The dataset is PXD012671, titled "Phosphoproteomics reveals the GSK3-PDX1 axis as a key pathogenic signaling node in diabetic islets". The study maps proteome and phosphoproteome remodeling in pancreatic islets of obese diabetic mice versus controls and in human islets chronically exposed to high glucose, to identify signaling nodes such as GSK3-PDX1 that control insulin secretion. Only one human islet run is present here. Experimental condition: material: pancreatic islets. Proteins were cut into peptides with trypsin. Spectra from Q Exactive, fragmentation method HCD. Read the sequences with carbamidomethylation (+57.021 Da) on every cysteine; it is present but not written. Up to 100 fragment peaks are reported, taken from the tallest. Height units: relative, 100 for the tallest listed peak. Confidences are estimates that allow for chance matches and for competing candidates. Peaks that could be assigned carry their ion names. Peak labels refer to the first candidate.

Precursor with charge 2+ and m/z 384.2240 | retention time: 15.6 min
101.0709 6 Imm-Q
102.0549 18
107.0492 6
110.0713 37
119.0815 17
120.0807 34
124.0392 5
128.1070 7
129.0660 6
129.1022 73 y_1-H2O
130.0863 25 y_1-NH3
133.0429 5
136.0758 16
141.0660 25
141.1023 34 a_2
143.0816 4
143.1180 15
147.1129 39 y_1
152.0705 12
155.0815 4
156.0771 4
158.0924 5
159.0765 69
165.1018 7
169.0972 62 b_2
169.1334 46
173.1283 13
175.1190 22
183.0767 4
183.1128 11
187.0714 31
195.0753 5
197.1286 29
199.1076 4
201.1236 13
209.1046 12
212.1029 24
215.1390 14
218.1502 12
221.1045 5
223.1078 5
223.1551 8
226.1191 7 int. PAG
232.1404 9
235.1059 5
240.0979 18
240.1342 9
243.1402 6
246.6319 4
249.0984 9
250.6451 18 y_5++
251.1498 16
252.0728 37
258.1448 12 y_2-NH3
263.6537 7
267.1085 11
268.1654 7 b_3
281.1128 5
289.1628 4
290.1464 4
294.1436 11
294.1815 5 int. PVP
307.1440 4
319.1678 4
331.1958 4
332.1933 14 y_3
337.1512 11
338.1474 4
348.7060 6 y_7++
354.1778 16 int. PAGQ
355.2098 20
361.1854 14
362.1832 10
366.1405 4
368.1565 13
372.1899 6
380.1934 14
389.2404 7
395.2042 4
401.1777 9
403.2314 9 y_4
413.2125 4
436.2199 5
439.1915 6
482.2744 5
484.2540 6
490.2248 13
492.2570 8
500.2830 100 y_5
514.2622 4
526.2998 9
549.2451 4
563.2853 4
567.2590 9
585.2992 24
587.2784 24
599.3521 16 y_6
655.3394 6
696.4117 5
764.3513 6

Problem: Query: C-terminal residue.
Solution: Lysine, written K.

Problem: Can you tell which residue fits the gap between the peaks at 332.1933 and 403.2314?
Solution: Difference 71.0381, in line with alanine (A) (residue mass 71.0371).

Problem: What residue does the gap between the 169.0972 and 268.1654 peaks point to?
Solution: Between the peaks lies a gap of 99.0682, matching valine (V), for which the residue mass is 99.0684.

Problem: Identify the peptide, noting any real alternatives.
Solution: APVPAGQK, probability 99%

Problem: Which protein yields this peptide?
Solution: Sulfite oxidase, mitochondrial (SUOX, P51687, Homo sapiens), residues 495 to 502.